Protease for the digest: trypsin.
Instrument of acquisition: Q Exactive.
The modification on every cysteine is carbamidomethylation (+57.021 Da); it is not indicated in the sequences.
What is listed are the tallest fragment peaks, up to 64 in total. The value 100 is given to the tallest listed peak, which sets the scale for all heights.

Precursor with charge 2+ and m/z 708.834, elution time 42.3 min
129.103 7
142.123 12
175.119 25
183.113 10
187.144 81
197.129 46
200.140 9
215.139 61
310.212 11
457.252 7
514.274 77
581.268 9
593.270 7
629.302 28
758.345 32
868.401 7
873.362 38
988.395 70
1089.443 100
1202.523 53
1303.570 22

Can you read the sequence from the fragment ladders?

Taking the precursor at m/z 708.834 with its charge of 2+, we get a neutral mass of 1415.653 Da.

The y series goes from the C-terminus, and its starting value is water plus a proton (19.018):
y1 175.119: +156.101 = R
y? 457.252: +282.133 = a gap that this step does not resolve
y? 514.274: +57.022 = G
y? 629.302: +115.028 = D
y? 758.345: +129.043 = E
y? 873.362: +115.017 = D
y? 988.395: +115.033 = D
y? 1089.443: +101.048 = T
y? 1202.523: +113.080 = L/I
y? 1303.570: +101.047 = T
Remainder from the last y ion to MH+: 113.09 = L/I

Reading, N- to C-terminus: LTLTDDEDG(282.133 Da)R (unresolved stretches are given as masses). Each L may be isoleucine.

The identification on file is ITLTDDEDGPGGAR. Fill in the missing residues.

- PGGA: calculated 282.133, observed 282.133
The whole peptide comes to 1415.653 Da, against 1415.653 measured.

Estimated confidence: very high, 99%
Labelled peaks: 175.119 y1, 187.144 a2, 197.129 b2-H2O, 215.139 b2, 310.212 b3-H2O, 457.252 y5, 514.274 y6, 629.302 y7, 758.345 y8, 873.362 y9, 988.395 y10, 1089.443 y11, 1202.523 y12, 1303.570 y13